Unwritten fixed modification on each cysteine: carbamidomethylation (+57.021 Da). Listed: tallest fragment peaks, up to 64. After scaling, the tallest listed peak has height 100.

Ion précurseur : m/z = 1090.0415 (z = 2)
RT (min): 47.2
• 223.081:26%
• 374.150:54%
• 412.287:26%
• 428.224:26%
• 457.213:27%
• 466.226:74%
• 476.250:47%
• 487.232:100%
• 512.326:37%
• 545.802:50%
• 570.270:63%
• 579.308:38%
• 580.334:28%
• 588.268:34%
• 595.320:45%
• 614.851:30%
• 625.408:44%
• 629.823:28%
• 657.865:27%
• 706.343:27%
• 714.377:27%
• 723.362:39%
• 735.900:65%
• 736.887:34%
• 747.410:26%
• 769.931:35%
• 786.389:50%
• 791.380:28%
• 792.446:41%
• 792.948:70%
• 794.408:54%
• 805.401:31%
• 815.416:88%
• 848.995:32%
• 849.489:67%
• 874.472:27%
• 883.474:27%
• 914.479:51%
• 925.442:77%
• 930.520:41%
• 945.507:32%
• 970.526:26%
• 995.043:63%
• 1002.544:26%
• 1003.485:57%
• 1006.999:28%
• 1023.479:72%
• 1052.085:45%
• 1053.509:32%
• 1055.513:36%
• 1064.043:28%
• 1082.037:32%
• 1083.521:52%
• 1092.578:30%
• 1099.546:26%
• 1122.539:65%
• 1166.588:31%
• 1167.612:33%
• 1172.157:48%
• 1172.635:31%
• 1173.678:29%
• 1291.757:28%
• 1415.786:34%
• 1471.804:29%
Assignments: {"y4": 476.250, "y7 +SEL": 805.401, "y9 +MS": 1023.479, "y10 +V": 1122.539, "b3 +NQM": 374.150, "b4 +L": 487.232, "b7 +TNL": 815.416, "b5-H2O": 570.270}
Peptide call: NQMLTNLLEVMSSELTNNK (very likely)
PTMs: none | Elemental formula: C90H155N25O33S2 | Calculated mass: 2178.0661 Da | Precursor error: +1.1 ppm | Share of listed intensity explained: 20% | Backbone bonds with an ion: 7 of 18 | Precursor neutral mass: 2178.068 Da
Probable co-eluting peptide: VLPIAVHGDAAIAGQGILYEIIQMAQLDGYK, charge 3, m/z 1089.92; its peaks: y7 794.408, y8 925.442, y9 1053.509, y10 1166.588

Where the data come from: Species of origin: Flavobacterium sp. F52. Conditions of this sample: strain: DSM2064 (UW101); material: whole cells; medium: minimal A medium with xyloglucan. Protease for the digest: trypsin. The measurements were made on Orbitrap Fusion.